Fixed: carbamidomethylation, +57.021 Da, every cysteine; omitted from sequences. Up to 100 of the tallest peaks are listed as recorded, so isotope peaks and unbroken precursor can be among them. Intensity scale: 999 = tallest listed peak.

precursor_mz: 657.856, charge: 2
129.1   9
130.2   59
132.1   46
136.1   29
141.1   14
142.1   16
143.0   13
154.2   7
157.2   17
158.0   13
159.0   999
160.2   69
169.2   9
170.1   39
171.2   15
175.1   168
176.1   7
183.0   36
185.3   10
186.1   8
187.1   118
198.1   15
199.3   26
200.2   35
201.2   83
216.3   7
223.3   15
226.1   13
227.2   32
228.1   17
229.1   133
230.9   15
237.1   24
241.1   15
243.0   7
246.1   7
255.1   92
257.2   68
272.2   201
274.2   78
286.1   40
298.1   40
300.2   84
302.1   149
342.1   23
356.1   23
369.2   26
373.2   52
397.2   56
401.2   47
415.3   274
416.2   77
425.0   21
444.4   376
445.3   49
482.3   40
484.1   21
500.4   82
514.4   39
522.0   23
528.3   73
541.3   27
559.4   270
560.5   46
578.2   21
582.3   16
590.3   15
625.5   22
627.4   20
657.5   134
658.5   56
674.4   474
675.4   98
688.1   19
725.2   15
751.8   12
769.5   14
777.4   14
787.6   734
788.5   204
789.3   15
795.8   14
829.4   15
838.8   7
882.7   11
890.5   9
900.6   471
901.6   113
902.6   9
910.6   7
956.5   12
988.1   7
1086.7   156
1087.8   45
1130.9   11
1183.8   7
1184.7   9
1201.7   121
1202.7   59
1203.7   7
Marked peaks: 175.1: y1 +R, 274.2: y2 +V, 373.2: y3 +V, 444.4: y4 +A, 559.4: y5 +D, 674.4: y6 +D, 787.6: y7 +I, 900.6: y8 +L, 1086.7: y9 +W, 1201.7: y10 +D, 229.1: b2 +ID, 415.3: b3 +W, 528.3: b4 +L, 257.2: y2-NH3, 541.3: y5-H2O, 397.2: b3-H2O, 201.2: a2, 500.4: a4, 159.0: imm W, 416.2: b3 isotope, 445.3: y4 isotope, 560.5: y5 isotope, 675.4: y6 isotope, 788.5: y7 isotope, 901.6: y8 isotope, 1087.8: y9 isotope, 1202.7: y10 isotope
Proposed peptide: IDWLIDDAVVR
P(correct): 99%
Modified residues: none; Formula: C60H95N15O18; Monoisotopic mass: 1313.6980 Da; Intensity explained: 72%; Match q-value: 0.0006; Precursor neutral mass: 1313.697 Da; Residues whose order the peaks leave open: none

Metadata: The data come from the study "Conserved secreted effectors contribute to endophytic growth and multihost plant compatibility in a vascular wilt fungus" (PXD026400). Sample: Fusarium oxysporum f. sp. lycopersici 4287. Sample conditions: strain: 4287; extract: secreted proteins, 3 kDa cutoff concentrate, in-gel trypsin digest. Proteolysis: trypsin. Data acquired on LTQ Orbitrap Elite. Expect fragment mass errors of up to 0.5 m/z.